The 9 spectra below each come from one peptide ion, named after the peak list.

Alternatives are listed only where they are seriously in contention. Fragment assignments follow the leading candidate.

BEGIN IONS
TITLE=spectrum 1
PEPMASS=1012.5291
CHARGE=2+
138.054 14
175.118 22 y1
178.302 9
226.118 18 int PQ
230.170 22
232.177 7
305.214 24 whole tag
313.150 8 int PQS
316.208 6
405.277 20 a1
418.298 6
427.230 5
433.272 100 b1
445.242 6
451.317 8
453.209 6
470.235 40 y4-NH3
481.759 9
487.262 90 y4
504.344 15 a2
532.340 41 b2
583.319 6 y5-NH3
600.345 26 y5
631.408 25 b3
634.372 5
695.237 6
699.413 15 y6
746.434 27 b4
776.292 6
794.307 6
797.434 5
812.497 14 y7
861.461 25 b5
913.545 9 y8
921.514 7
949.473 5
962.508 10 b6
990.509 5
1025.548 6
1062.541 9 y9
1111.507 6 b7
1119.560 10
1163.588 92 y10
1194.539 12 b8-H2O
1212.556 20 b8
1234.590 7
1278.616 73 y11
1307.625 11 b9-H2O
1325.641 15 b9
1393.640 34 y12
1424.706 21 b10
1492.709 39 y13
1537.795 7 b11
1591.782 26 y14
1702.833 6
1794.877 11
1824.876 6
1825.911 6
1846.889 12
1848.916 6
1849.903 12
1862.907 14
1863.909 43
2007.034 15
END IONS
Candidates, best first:
1. [+304.2071]-QVVDDTC[+45.9877]TLVIPQSR: 0.90
Neutral mass: 2023.044 Da

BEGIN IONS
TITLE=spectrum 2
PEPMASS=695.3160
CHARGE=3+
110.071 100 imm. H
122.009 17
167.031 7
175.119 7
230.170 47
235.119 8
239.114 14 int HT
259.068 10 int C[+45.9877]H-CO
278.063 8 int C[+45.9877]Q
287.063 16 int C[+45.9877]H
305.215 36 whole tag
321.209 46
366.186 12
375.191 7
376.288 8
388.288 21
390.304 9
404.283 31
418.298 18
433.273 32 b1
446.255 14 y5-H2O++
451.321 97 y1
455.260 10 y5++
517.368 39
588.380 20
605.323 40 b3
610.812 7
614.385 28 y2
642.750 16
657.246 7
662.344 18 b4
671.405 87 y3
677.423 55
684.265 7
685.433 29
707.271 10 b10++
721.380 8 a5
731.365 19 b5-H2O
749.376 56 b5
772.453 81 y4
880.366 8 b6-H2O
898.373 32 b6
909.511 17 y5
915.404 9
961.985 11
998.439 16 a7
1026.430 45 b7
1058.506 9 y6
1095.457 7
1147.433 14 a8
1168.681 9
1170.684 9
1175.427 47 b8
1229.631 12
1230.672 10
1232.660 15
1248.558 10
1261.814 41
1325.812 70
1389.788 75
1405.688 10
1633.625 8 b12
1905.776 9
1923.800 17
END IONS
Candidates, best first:
1. [+304.2071]-QGDGSC[+45.9877]QC[+45.9877]HTGYK[+304.2071]: 0.90
Neutral mass: 2082.926 Da

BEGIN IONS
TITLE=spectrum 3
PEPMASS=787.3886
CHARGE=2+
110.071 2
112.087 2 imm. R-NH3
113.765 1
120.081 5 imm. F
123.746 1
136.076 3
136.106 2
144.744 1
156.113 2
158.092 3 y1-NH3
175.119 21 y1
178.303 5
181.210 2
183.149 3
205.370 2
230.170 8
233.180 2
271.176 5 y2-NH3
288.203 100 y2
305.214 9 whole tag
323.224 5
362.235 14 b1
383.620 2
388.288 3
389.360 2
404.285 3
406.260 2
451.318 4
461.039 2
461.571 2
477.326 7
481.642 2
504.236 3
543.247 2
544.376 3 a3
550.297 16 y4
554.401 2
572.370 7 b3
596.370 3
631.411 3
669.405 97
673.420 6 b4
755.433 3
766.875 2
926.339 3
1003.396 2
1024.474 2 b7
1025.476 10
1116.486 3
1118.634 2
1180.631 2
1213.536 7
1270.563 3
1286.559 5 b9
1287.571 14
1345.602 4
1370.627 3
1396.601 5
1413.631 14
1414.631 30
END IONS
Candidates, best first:
1. [+304.2071]-GPLTSC[+45.9877]DFDLR: 0.90
Neutral mass: 1572.763 Da

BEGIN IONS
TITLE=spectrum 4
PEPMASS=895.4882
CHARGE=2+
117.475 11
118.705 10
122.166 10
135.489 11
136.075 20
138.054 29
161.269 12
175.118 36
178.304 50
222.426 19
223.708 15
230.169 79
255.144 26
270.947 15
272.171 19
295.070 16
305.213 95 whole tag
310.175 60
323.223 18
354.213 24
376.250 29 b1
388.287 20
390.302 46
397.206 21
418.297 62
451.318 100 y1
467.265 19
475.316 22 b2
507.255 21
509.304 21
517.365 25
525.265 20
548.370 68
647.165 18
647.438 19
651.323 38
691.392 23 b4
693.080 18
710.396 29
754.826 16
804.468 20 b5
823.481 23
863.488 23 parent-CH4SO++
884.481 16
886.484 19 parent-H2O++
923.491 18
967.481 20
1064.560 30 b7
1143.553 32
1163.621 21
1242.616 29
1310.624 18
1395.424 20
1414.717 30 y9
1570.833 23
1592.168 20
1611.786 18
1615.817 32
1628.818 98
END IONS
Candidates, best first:
1. [TMTpro]-AVSEIMEM[Oxidation]QK[TMTpro]: 0.95
2. [TMTpro]-AVSEIM[Oxidation]EMQK[TMTpro]: 0.05
Mass error: +0.4 ppm | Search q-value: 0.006 | Neutral mass: 1788.962 Da | Order not shown by the fragments: S3-E4, M6-E7, M8-Q9

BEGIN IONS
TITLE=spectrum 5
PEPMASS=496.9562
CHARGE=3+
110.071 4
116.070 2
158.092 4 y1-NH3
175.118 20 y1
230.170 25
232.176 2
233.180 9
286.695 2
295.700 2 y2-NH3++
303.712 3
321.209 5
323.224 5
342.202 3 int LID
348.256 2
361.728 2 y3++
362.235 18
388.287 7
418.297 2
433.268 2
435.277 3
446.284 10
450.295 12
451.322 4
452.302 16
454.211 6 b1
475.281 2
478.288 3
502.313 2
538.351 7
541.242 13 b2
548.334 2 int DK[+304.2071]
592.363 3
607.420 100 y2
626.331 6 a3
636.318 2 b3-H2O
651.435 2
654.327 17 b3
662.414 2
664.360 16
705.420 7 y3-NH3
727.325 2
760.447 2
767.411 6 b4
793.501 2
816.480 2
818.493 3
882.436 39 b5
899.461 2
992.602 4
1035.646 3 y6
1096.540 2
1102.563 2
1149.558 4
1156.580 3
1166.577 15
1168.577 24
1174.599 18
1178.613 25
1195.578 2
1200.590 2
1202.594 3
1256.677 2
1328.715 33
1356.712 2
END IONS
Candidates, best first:
1. [+304.2071]-C[+45.9877]SLIDK[+304.2071]R: 0.90
Neutral mass: 1487.847 Da

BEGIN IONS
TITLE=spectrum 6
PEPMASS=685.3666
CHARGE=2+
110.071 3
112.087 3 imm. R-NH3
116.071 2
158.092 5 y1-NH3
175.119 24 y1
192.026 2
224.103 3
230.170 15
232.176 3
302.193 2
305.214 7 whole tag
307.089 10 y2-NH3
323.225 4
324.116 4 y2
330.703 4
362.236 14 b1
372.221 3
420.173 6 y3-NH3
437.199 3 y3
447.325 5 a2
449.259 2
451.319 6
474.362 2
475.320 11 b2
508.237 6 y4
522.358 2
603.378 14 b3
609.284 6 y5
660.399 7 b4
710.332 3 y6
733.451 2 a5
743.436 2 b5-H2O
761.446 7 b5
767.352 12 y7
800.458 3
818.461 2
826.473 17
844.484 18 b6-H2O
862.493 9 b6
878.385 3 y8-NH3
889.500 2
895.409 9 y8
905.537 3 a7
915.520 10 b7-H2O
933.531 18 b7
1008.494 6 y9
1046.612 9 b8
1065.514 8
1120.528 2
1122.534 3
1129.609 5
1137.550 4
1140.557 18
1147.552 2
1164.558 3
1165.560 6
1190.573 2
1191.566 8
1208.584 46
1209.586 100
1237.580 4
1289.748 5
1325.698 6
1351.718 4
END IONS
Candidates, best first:
1. [+304.2071]-GLQGTTALC[+45.9877]R: 0.90
Neutral mass: 1368.719 Da

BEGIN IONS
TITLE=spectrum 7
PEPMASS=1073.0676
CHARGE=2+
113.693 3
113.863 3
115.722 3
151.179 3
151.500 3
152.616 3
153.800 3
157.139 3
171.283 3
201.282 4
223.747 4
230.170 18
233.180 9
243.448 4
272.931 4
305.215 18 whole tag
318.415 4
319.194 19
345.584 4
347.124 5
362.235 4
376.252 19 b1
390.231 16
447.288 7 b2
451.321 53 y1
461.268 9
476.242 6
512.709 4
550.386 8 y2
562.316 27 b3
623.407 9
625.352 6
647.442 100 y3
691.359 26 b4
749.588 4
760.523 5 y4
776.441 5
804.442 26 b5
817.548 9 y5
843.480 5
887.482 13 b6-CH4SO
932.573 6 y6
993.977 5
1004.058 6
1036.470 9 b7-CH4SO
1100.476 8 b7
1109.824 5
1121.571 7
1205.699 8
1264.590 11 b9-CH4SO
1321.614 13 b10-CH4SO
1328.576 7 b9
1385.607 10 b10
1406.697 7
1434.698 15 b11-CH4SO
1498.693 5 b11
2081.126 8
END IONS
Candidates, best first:
1. [+304.2071]-AADELM[+15.9949]C[+45.9877]IDGIPVK[+304.2071]: 0.90
Neutral mass: 2144.121 Da

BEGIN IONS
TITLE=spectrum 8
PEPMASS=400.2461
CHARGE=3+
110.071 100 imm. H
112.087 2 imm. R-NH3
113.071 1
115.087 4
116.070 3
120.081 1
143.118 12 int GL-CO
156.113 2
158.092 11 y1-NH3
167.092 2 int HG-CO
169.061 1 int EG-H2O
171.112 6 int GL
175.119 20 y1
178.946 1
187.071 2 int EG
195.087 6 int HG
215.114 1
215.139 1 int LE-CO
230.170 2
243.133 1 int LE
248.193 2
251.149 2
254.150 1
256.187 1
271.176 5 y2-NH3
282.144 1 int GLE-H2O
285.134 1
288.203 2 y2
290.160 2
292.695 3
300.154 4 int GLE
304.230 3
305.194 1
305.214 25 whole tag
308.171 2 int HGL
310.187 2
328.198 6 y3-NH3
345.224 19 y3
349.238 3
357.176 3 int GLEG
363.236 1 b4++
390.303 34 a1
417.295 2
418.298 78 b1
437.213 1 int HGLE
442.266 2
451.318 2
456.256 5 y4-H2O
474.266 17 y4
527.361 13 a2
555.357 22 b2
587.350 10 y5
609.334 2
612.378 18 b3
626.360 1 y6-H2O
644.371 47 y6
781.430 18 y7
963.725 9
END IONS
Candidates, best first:
1. [TMTpro]-LHGLEGLR: 0.99
Mass error: +0.9 ppm | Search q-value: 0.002 | Neutral mass: 1197.716 Da | Order not shown by the fragments: none

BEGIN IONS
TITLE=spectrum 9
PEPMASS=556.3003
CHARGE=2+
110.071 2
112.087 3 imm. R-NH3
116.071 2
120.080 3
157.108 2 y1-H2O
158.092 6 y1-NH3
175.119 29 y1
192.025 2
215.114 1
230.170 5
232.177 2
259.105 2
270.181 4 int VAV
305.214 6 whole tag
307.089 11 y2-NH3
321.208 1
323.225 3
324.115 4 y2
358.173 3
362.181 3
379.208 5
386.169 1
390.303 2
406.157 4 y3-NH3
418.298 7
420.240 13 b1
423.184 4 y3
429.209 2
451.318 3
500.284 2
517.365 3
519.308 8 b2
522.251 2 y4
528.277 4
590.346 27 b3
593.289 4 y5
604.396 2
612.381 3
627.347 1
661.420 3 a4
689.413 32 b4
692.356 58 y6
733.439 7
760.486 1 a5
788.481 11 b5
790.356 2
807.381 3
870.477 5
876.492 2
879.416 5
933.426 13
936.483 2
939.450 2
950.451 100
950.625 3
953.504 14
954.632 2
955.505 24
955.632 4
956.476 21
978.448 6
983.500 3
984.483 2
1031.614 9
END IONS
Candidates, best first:
1. [+304.2071]-DVAVVC[+45.9877]R: 0.90
Neutral mass: 1110.586 Da

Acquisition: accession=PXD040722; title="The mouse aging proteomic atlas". Species sampled: Mus musculus. Enzyme used for proteolysis: trypsin. MS/MS acquired on Orbitrap Fusion Lumos.